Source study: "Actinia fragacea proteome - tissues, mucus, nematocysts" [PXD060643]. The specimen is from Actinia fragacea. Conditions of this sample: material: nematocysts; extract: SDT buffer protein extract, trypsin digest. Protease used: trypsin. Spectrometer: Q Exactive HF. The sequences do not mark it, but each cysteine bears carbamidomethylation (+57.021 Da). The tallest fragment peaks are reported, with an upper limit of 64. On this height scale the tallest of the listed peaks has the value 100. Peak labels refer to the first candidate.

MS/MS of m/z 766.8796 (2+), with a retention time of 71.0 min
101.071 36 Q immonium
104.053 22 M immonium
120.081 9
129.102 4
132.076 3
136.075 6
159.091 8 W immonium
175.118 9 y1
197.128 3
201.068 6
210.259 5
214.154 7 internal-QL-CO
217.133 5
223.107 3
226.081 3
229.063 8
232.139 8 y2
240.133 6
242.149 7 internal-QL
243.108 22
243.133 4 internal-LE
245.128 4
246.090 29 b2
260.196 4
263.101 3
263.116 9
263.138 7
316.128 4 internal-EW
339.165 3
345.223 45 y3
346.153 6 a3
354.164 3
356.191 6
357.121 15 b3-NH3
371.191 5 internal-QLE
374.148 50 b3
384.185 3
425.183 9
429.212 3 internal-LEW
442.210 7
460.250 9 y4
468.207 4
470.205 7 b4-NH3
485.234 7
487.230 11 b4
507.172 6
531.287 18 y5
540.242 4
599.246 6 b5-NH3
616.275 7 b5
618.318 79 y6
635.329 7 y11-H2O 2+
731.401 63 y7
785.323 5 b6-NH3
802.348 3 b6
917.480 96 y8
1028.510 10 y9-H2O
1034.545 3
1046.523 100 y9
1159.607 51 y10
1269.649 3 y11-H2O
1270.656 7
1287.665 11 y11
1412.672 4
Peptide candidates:
#1 [Carbamyl]-MAQLEWLSADLGR [30%]
#2 something unlisted [70%]